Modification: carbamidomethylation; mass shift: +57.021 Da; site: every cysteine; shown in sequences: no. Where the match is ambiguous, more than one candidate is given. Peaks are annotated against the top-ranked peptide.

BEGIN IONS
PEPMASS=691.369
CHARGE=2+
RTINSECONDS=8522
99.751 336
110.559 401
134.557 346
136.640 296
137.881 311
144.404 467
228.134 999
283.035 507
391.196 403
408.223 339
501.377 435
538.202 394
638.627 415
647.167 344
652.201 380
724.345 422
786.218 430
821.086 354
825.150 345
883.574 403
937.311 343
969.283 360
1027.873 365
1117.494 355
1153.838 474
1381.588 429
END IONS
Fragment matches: 408.22 y3, 724.35 y6, 228.13 b2, 391.20 y3-NH3
Leading candidate: LNLAFVANMFNK
Estimated confidence: 0.90
Runners-up: n/a
Modified residues: none; Molecular formula: C64H100N16O16S; Calculated monoisotopic mass: 1380.7224 Da; Backbone bonds with an ion: 3 of 11; From protein: Plastin-3 (PLS3, A0A671X3I5); Protein positions: 364-375; Protein's organism: Sparus aurata; Observed mass: 1380.723 Da; Order not fixed by the main ion series: L1-N2, L3-V6, A7-M9, F10-K12

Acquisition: Taxon: Sparus aurata. Experimental condition: material: liver; trial: hypoxia; time: 48 h. Digestion protease: trypsin. Measured on Q Exactive.